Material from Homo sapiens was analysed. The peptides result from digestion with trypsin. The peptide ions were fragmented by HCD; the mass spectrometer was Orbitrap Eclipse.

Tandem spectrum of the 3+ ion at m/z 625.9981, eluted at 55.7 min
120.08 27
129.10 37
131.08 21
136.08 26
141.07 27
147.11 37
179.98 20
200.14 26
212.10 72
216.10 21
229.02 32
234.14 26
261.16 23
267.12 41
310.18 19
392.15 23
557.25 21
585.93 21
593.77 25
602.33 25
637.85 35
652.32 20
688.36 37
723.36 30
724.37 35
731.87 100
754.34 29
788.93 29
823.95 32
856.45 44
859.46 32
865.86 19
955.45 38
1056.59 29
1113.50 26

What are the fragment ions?
147.11 [y1], 234.14 [y2], 856.45 [y7], 1056.59 [y9], 637.85 [y11(2+)], 688.36 [y12(2+)], 731.87 [y13(2+)], 823.95 [y15(2+)], 859.46 [y16(2+)], 602.33 [b7], 129.10 [y1-18], 723.36 [y13-17(2+)], 141.07 [b2-18], 212.10 [b3-18], 131.08 [a2], 120.08 [imm(F)]

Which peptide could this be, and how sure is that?
GTAALSTAFSLHEKDLSK (99%)

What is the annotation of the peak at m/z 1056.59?
Peak at m/z 1056.59, assigned y9: the last 9 residues (SLHEKDLSK), charge 1+.